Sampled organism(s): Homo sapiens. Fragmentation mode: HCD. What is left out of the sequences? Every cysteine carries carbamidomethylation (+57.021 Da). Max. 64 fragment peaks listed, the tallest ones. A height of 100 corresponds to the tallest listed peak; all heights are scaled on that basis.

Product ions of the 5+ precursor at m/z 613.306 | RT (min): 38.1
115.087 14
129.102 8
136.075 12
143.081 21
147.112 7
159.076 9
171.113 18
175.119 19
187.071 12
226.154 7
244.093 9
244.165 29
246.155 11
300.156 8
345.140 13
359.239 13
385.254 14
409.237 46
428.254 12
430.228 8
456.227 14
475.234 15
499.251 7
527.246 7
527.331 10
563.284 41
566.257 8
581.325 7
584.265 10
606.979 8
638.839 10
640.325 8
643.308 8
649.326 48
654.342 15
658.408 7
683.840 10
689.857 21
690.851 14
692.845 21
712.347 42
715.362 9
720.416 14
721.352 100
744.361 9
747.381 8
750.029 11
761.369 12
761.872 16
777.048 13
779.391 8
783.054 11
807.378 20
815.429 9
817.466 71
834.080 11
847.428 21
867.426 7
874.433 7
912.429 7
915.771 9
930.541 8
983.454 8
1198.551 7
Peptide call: [Acetyl]-KHGSEEARPQSCLVGSATGRPGGEGSPSPK (0.90)
Monoisotopic mass: 3061.4636 Da
Matched intensity: 40%
Backbone bonds with an ion: 12 of 29
Protein match: Serine/threonine-protein kinase PAK 6 (PAK6, Q9NQU5)
Position in protein: 221-250
Organism: Homo sapiens
Order taken from the database: H2-A7, R8-L13, A17-T18, G19-R20, G22-S26, P27-S28
Explained peaks:
115.087 14 n/a
129.102 8 y1-H2O
136.075 12 n/a
143.081 21 n/a
147.112 7 y1
159.076 9 n/a
171.113 18 b1
175.119 19 n/a
187.071 12 n/a
226.154 7 y2-H2O
244.093 9 int(GGE)
244.165 29 y2
246.155 11 n/a
300.156 8 n/a
345.140 13 n/a
359.239 13 n/a
385.254 14 n/a
409.237 46 n/a
428.254 12 y4
430.228 8 n/a
456.227 14 n/a
475.234 15 n/a
499.251 7 n/a
527.246 7 n/a
527.331 10 n/a
563.284 41 y12++
566.257 8 n/a
581.325 7 n/a
584.265 10 n/a
606.979 8 n/a
638.839 10 n/a
640.325 8 y14-H2O++
643.308 8 n/a
649.326 48 y14++
654.342 15 n/a
658.408 7 n/a
683.840 10 y15-H2O++
689.857 21 n/a
690.851 14 n/a
692.845 21 y15++
712.347 42 y16-H2O++
715.362 9 n/a
720.416 14 n/a
721.352 100 y16++
744.361 9 n/a
747.381 8 n/a
750.029 11 b21+++
761.369 12 y23+++
761.872 16 b13++
777.048 13 n/a
779.391 8 n/a
783.054 11 n/a
807.378 20 n/a
815.429 9 n/a
817.466 71 n/a
834.080 11 n/a
847.428 21 n/a
867.426 7 n/a
874.433 7 n/a
912.429 7 y10
915.771 9 n/a
930.541 8 n/a
983.454 8 n/a
1198.551 7 n/a